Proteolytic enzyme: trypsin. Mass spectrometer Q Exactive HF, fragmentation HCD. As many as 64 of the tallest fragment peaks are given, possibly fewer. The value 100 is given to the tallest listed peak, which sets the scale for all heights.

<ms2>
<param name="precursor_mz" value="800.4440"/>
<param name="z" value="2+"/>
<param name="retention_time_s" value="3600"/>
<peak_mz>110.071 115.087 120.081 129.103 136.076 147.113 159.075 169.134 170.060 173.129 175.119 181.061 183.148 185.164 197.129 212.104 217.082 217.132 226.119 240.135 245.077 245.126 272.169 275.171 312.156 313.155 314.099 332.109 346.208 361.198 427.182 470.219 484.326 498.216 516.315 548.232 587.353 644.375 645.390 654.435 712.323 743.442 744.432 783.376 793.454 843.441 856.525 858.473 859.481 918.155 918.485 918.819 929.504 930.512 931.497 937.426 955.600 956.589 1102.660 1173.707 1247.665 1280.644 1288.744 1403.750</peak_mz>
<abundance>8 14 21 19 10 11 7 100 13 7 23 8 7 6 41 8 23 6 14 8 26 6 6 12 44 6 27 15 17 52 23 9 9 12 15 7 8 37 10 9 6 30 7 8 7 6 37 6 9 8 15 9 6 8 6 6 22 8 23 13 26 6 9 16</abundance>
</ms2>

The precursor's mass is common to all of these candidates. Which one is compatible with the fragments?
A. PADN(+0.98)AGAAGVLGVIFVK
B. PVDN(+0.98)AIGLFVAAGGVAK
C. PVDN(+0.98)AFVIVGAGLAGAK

PVDN(+0.98)AFVIVGAGLAGAK, candidate C.

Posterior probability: 0.99
Peaks accounted for: 120.081 = immonium F; 129.103 = y1-H2O; 147.113 = y1; 169.134 = a2; 197.129 = b2; 275.171 = y3; 312.156 = b3; 346.208 = y4; 427.182 = b4; 498.216 = b5; 516.315 = y6; 587.353 = y7; 644.375 = y8; 743.442 = y9; 856.525 = y10; 955.600 = y11; 1102.660 = y12; 1173.707 = y13; 1288.744 = y14; 1403.750 = y15